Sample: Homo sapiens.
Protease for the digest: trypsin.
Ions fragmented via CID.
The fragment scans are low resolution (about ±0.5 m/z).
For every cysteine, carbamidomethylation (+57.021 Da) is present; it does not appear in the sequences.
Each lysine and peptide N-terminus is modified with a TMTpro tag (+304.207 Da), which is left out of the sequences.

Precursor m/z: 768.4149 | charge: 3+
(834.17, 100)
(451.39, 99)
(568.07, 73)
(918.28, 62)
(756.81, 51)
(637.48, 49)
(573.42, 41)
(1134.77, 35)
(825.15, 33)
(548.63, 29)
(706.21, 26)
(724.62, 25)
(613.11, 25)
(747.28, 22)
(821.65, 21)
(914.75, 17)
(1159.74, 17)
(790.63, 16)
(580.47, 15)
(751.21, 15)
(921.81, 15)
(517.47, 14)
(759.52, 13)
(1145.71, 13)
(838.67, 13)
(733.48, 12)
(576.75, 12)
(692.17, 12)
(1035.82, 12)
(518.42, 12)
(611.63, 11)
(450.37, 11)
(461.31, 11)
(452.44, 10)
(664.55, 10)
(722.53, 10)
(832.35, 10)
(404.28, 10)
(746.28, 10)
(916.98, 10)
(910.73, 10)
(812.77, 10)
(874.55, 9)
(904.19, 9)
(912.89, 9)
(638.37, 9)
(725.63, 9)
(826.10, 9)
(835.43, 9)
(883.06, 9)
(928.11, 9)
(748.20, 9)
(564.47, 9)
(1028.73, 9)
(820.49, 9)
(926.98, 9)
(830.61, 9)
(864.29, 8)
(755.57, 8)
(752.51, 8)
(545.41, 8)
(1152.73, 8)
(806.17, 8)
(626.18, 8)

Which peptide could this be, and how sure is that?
{"VIFQENVSDENSWK": 0.99}

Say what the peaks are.
- 451.39: y1
- 452.44: y1 iso1
- 517.47: b2
- 568.07: b7^2
- 611.63: b8^2
- 626.18: y8-H2O^2
- 637.48: y2
- 638.37: y2 iso1
- 664.55: b3
- 692.17: y9^2
- 724.62: y3 or b10-H2O^2
- 733.48: b10^2
- 756.81: y10^2
- 790.63: b11^2
- 820.49: y11^2 or y4-H2O
- 825.15: b12-H2O^2
- 834.17: b12^2
- 838.67: y4
- 918.28: b13-H2O^2
- 926.98: b13^2
- 1134.77: b7

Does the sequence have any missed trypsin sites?
No, none.

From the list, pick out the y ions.
y1, y2, y4, y9 and y10.